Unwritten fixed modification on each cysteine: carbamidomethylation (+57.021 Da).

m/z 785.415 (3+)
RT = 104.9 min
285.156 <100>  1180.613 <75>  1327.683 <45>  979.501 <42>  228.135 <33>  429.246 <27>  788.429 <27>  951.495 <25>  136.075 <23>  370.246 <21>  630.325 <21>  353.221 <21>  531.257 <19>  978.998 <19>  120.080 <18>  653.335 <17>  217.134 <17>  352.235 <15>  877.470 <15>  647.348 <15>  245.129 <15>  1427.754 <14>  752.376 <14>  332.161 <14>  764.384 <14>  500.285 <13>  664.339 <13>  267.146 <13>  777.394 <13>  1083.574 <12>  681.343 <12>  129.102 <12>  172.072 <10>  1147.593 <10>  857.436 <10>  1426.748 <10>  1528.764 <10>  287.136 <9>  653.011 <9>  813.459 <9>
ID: INGLPFSAQVFPDLAHFAPNAK
Confidence: probable, 90%
Competing matches: none close
Formula: C111H164N28O29
Cleavages seen: 9 of 21
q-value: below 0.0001
Measured neutral mass: 2353.223 Da
Order not fixed by the main ion series: I1-N2, P5-Q9, P12-H16, P19-K22
Labelled peaks:
285.156 → b3
1180.613 → y11
1327.683 → y12
979.501 → y18++ iso1
228.135 → b2
429.246 → y4
630.325 → y6-NH3
531.257 → internal PFSAQ
978.998 → y18++
120.080 → imm F
217.134 → internal PF-CO
647.348 → y6
245.129 → internal PF
1427.754 → y13 iso1
332.161 → internal PFS
500.285 → y5
664.339 → y12++
267.146 → b3-H2O
129.102 → y1-H2O
172.072 → internal NG
1426.748 → y13
287.136 → internal SAQ

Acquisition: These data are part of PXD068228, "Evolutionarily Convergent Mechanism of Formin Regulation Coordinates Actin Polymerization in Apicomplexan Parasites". The sample comes from Toxoplasma gondii ME49. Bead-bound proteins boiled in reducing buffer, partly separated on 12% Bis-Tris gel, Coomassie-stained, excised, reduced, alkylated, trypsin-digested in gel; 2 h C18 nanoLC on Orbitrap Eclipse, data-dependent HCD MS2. The sample: strain: ME49; extract: in-gel tryptic digest. Proteins were cut into peptides with trypsin. For these measurements the instrument was Orbitrap Eclipse.